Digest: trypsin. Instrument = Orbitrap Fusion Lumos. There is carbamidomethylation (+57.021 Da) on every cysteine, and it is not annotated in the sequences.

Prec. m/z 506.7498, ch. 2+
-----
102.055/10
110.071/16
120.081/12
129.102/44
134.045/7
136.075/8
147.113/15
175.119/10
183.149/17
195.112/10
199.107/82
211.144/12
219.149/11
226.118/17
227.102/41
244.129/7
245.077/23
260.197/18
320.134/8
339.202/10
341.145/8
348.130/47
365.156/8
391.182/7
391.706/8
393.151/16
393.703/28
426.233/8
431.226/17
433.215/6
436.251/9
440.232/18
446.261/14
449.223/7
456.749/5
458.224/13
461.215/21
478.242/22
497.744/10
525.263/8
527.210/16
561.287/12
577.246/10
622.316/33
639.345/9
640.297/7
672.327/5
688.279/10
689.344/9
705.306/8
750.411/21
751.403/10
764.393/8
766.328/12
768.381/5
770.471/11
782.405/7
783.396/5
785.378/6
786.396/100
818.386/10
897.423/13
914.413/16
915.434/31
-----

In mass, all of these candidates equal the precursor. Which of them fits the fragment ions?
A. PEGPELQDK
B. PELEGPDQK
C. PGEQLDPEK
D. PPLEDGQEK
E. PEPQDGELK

E, that is, PEPQDGELK. A count of matched b and y ions gives 6 for A, 7 for B, 5 for C, 6 for D and 10 for E.

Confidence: confident, 99%
Annotation:
147.113	y1 +K
260.197	y2 +L
446.261	y4 +GE
561.287	y5 +D
689.344	y6 +Q
786.396	y7 +P
393.703	y7(2+)
915.434	y8 +E
458.224	y8(2+)
227.102	b2 +PE
129.102	y1-H2O
768.381	y7-H2O
897.423	y8-H2O
449.223	y8-H2O(2+)
199.107	a2
497.744	p-H2O(2+)
341.145	int(PQD)
527.210	int(PQDGE)
640.297	int(PQDGEL)
102.055	imm E